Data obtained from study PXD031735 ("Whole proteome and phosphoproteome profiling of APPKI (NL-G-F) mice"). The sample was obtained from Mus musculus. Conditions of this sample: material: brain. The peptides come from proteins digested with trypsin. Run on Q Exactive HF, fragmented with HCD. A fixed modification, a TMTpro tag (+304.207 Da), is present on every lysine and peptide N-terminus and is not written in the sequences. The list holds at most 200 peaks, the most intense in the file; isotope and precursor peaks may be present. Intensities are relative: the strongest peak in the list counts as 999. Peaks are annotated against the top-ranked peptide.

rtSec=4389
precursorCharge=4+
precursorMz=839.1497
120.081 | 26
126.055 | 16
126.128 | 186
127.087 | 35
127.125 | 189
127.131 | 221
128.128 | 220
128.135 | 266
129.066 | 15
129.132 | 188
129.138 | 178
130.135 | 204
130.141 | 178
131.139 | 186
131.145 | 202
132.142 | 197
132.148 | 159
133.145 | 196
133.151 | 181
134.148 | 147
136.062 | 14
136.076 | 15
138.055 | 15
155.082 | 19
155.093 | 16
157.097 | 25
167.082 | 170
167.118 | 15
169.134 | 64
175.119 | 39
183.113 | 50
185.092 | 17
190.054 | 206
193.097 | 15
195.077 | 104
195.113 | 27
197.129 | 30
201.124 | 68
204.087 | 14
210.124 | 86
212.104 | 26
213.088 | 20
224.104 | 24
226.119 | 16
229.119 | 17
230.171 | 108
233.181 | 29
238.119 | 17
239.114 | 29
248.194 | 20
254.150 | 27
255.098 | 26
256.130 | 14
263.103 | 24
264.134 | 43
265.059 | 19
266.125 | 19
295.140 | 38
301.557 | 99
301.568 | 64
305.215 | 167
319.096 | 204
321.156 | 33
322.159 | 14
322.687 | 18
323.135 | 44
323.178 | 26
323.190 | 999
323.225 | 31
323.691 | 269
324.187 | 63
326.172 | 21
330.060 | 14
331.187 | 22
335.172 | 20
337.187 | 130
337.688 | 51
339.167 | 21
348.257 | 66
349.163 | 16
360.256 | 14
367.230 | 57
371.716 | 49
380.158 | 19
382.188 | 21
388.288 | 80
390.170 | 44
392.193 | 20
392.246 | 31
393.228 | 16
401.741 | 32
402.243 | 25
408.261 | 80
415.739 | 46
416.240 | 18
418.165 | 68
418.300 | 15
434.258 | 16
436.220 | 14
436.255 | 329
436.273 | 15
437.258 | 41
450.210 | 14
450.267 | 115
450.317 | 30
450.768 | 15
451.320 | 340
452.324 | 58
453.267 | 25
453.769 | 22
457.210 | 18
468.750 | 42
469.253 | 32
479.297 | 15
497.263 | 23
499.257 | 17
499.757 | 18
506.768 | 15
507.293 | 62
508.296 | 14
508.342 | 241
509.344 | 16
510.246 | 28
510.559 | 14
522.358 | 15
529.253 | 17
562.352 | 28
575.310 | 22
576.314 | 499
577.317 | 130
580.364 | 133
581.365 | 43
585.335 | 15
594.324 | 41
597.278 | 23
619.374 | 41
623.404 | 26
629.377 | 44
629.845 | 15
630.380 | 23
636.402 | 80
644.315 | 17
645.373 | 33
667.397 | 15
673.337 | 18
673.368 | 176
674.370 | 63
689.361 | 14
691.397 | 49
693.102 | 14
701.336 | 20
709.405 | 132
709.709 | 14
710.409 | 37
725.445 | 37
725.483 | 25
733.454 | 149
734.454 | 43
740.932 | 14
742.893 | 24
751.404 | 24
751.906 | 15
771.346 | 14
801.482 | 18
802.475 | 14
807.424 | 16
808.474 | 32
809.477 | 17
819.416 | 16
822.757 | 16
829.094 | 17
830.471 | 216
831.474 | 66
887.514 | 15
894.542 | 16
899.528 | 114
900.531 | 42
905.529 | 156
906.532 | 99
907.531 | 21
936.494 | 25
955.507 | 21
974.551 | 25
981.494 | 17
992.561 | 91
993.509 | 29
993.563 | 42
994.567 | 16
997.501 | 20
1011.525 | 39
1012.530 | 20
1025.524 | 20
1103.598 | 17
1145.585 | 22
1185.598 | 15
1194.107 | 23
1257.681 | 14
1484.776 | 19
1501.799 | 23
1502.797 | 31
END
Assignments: [(120.08, "immonium F"), (126.13, "reporter ion"), (127.13, "reporter ion"), (127.13, "reporter ion"), (128.13, "reporter ion"), (128.14, "reporter ion"), (129.13, "reporter ion"), (129.14, "reporter ion"), (130.14, "reporter ion"), (130.14, "reporter ion"), (131.14, "reporter ion"), (131.15, "reporter ion"), (132.14, "reporter ion"), (132.15, "reporter ion"), (133.15, "reporter ion"), (133.15, "reporter ion"), (134.15, "reporter ion"), (238.12, "internal PSA-H2O"), (256.13, "internal PSA"), (305.22, "tag ion"), (326.17, "internal PVE"), (339.17, "internal PPSG"), (382.19, "internal PFH"), (408.26, "a1"), (436.22, "internal PPPSG"), (436.26, "b1"), (437.26, "b1 M+1"), (450.21, "internal HQSP"), (451.32, "y1"), (452.32, "y1 M+1"), (453.27, "y5++"), (453.77, "y5++ M+1"), (479.30, "a2"), (507.29, "b2"), (508.30, "b2 M+1"), (510.25, "internal PFHQ"), (562.35, "y2-H2O"), (576.31, "b3-H3PO4"), (577.32, "b3-H3PO4 M+1"), (580.36, "y2"), (581.37, "y2 M+1"), (597.28, "internal PFHQS"), (673.37, "b4-H3PO4"), (674.37, "b4-H3PO4 M+1"), (691.40, "y3-H2O"), (709.41, "y3"), (710.41, "y3 M+1"), (742.89, "y10-NH3++"), (751.40, "y10++"), (751.91, "y10++ M+1"), (771.35, "b4"), (808.47, "y4"), (809.48, "y4 M+1"), (887.51, "y5-H2O"), (905.53, "y5"), (906.53, "y5 M+1"), (907.53, "y5 M+2"), (974.55, "y6-H2O"), (992.56, "y6"), (993.56, "y6 M+1"), (994.57, "y6 M+2"), (1011.53, "b8-H3PO4"), (1012.53, "b8-H3PO4 M+1"), (1103.60, "y7-NH3"), (1257.68, "y8"), (1484.78, "y10-NH3"), (1501.80, "y10"), (1502.80, "y10 M+1")]
Leading candidate: MAS(ph)PPPSGPPSAAHT(ph)PFHQSPVEEK with an M+2 precursor
Confidence: 55%
Could also be: MAS(ph)PPPSGPPS(ph)AAHTPFHQSPVEEK with an M+2 precursor, 30%; MASPPPS(ph)GPPSAAHT(ph)PFHQSPVEEK with an M+2 precursor, 5%
These differ only in where the modification sits.
From protein: Microtubule-associated protein 1A (Map1a, Q9QYR6)
Protein positions: 989-1013
Taxon: Mus musculus